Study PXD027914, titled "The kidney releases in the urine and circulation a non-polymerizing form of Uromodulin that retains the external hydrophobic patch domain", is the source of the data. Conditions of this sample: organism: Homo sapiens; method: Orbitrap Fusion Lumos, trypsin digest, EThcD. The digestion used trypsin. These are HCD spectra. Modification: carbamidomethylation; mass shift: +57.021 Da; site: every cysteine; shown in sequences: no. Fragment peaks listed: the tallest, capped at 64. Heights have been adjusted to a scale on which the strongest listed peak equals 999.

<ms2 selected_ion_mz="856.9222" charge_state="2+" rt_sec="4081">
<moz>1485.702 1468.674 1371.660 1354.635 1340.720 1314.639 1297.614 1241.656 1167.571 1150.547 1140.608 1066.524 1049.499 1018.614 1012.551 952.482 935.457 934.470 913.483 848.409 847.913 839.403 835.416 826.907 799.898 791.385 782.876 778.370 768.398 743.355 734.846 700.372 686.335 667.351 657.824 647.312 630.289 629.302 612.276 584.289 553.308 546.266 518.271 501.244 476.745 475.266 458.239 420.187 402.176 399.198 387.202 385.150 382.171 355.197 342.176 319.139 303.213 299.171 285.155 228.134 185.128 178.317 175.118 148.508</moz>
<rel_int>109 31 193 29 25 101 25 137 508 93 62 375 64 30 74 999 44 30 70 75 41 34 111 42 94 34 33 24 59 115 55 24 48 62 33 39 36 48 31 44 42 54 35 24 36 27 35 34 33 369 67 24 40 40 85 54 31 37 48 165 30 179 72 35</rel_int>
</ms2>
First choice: [Carbamyl]-ALNGFTNPSTNSYKR (probable)
Share of listed intensity explained: 78%
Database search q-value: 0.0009
Peaks accounted for: 175.12: y1, 228.13: b2, 285.16: internal-LNG, 303.21: y2, 319.14: internal-NGF, 342.18: b3, 382.17: b4-NH3, 399.20: b4, 420.19: internal-NGFT, 476.75: y8++, 518.27: a5, 546.27: b5, 553.31: y4, 584.29: y10++, 629.30: b6-H2O, 630.29: b6-NH3, 647.31: b6, 657.82: y11++, 667.35: y5, 686.34: y12++, 734.85: y13-NH3++, 743.36: y13++, 768.40: y6, 791.39: y14-NH3++, 799.90: y14++, 847.91: p-H2O++, 848.41: p-NH3++, 934.47: y8-H2O, 935.46: y8-NH3, 952.48: y8, 1049.50: y9-NH3, 1066.52: y9, 1150.55: y10-NH3, 1167.57: y10, 1297.61: y11-NH3, 1314.64: y11, 1354.64: y12-NH3, 1371.66: y12, 1468.67: y13-NH3, 1485.70: y13